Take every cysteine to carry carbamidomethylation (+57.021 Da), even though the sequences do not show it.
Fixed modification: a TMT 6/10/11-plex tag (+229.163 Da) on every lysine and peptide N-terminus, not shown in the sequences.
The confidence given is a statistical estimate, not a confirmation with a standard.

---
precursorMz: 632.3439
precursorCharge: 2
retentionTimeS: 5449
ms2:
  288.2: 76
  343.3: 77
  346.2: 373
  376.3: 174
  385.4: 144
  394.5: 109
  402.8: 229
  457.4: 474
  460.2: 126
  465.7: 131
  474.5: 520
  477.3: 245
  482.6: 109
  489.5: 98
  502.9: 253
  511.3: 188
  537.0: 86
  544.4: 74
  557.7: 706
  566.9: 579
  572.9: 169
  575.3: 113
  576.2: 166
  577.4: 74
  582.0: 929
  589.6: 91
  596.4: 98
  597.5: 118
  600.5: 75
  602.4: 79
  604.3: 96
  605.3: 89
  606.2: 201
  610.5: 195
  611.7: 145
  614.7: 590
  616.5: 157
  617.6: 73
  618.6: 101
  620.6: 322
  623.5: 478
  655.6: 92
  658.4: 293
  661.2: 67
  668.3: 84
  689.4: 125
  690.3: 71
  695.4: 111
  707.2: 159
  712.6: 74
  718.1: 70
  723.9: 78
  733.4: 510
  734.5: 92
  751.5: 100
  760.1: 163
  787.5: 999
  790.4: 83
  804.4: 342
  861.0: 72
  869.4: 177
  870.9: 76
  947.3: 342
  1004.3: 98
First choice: ITITECGQI
Estimated probability: 99%
PTMs: only the fixed ones
Molecular formula: C51[13C]4H95N12[15N]O18S
Theoretical neutral mass: 1262.6743 Da
Precursor error: -0.9 ppm
Cleavages seen: 5 of 8
Organism: Homo sapiens
Neutral mass: 1262.673 Da
Peak assignments:
b1: 343.3
y4-17: 460.2
y4: 477.3
y5: 606.2
parent-18(2+): 623.5
b4: 658.4
y6: 707.2
b5: 787.5
b6: 947.3

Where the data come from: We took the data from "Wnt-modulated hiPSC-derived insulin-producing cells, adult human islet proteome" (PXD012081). Material from Homo sapiens was analysed. Proteins were digested with trypsin. Instrument used: Orbitrap Fusion. Fragmentation used: CID. Fragment m/z values are accurate only to about 0.5.